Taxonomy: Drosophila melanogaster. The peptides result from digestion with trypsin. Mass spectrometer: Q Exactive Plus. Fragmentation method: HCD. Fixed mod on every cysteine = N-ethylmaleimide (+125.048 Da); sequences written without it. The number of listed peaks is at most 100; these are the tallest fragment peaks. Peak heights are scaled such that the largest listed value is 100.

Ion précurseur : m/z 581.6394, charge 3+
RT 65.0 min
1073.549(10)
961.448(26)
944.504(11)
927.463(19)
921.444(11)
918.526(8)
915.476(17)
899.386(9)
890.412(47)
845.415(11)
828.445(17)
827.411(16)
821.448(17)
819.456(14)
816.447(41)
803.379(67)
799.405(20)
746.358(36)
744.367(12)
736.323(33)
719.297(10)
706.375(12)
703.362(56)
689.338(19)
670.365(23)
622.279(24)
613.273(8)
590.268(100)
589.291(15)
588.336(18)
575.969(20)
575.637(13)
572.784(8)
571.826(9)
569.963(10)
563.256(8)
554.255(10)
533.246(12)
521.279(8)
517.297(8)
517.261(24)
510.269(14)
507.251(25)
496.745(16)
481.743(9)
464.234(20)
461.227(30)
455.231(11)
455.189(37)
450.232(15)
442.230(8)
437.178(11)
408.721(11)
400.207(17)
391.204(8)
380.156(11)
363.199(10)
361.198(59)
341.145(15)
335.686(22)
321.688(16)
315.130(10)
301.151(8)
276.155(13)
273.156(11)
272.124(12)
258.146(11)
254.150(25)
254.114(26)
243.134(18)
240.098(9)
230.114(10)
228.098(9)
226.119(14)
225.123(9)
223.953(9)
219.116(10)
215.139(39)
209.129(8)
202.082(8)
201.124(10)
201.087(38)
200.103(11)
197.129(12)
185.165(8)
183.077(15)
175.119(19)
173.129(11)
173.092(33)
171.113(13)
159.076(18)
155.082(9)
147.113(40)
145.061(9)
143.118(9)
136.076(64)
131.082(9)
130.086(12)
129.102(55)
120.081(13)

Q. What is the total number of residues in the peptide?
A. It has 15 residues.

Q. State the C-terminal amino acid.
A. K = lysine.

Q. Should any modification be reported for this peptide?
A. No, none to report.

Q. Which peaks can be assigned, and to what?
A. y1 +K = 147.113, y2 +E = 276.155, y4 +QI = 517.297, y5 +A = 588.336, y6 +D = 703.362, y7 +L = 816.447, y8 +Q = 944.504, y9 +E = 1073.549, b6 = 670.365, b6++ = 335.686, b7 +E = 799.405, b7++ = 400.207, b8 +Q = 927.463, b8++ = 464.234, y1-H2O = 129.102, y1-NH3 = 130.086, y2-H2O = 258.146, b7-H2O++ = 391.204, b8-H2O++ = 455.231, prec-H2O+++ = 575.637, prec-NH3+++ = 575.969, internal NAE = 315.130, internal AQIE = 442.230

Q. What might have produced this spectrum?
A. RKANAEEQLDAQIEK 99%

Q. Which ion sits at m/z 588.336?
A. Ion y5 is the peak at m/z 588.336: the last 5 residues (AQIEK), charge 1+.